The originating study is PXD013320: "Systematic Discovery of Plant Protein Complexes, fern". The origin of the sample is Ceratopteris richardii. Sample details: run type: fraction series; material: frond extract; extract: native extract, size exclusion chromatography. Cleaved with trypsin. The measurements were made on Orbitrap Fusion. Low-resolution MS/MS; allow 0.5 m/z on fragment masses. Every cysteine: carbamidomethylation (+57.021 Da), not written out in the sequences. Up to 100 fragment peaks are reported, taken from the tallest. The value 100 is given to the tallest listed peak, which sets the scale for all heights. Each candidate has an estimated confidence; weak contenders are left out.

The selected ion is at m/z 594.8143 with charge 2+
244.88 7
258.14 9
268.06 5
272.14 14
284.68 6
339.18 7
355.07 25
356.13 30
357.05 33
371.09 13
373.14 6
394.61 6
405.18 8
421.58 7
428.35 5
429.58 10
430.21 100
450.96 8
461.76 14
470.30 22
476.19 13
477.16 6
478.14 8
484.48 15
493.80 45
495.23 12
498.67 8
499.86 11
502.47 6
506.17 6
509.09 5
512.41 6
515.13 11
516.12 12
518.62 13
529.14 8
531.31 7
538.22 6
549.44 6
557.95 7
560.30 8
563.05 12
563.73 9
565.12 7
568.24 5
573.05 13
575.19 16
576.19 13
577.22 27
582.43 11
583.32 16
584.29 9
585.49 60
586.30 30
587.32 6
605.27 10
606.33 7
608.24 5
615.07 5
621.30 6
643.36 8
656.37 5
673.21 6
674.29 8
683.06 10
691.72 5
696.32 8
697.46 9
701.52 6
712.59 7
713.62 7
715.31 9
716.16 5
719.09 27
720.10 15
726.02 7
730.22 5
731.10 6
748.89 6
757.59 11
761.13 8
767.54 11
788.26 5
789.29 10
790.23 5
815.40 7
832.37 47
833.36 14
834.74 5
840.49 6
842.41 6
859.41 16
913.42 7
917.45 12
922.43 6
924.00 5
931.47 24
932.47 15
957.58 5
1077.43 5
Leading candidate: TGVVLNEAETR
Reliability: almost certain
Modifications: none
Elemental formula: C49H85N15O19
Calculated monoisotopic mass: 1187.6146 Da
Matched intensity: 23%
Protein: N-acyl-aliphatic-L-amino acid amidohydrolase (KP509_05G080400, A0A8T2V028)
Protein positions: 375-385
Marked peaks: b3 (258.14); b4-H2O (339.18); b4 (357.05); y3 (405.18); b5 (470.30); y4 (476.19); precursor-H2O²⁺ (585.49); y5 (605.27); b7-NH3 (696.32); y7-NH3 (815.40); y7 (832.37); y7 13C (833.36); y8 (931.47); y8 13C (932.47)